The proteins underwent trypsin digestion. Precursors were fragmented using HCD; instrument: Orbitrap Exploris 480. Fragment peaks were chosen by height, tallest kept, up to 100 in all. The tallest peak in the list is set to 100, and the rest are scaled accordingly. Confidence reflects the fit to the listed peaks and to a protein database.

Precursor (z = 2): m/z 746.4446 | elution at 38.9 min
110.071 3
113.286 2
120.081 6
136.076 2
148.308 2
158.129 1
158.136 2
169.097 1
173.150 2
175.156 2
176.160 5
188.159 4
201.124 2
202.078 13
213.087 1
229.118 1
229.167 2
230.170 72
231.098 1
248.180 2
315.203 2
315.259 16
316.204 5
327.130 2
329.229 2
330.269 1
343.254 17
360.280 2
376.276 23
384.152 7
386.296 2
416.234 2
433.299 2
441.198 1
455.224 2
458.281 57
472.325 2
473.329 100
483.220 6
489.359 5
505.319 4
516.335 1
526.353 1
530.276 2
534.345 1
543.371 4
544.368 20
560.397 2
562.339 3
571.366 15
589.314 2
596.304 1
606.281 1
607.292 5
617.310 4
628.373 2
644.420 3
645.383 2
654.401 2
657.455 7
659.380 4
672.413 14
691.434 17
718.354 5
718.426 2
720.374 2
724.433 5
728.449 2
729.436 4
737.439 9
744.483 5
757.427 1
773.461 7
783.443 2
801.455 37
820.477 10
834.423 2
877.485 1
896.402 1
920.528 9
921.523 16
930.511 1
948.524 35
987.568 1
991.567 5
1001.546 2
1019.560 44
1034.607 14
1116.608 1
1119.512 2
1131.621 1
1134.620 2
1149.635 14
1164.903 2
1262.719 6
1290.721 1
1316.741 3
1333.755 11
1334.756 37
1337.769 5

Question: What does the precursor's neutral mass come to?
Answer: The value is 1490.875 Da, the product of (m/z − 1.00728) and 2.

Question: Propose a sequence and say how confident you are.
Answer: (+229.16)-IDLTQ(+0.98)FAPK(+229.16) (0.99)

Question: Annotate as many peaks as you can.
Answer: 473.33 y2+; 230.17 whole tag; 458.28 b2+; 1019.56 b7+; 801.46 b5+; 948.52 b6+; 376.28 y1+; 544.37 y3+; 343.25 b1+; 691.43 y4+; 315.26 a1+; 921.52 y6+; 571.37 b3+; 1149.64 y8+; 672.41 b4+; 1034.61 y7+; 820.48 y5+; 920.53 a6+; 737.44 precursor-H2O++; 773.46 a5+; 120.08 Imm-F; 991.57 a7+; 543.37 a3+; 644.42 a4+; 654.40 b4-H2O+; 783.44 b5-H2O+; 1001.55 b7-H2O+; 201.12 internal DL-CO; 229.12 internal DL; 1131.62 y8-H2O+; 1116.61 b8+; 526.35 y3-H2O+; 213.09 internal TQ(+0.98)-H2O; 169.10 internal AP; 231.10 internal TQ(+0.98); 930.51 b6-H2O+

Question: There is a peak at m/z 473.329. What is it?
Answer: Ion y2+ is the peak at m/z 473.329: the last 2 residues (PK), charge 1+.

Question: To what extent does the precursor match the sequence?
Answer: The theoretical m/z is 746.4448, which gives an error of -0.3 ppm.

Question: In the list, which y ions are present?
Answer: y1, y2, y3, y4, y5, y6, y7 and y8.

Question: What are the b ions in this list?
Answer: b1, b2, b3, b4, b5, b6, b7 and b8.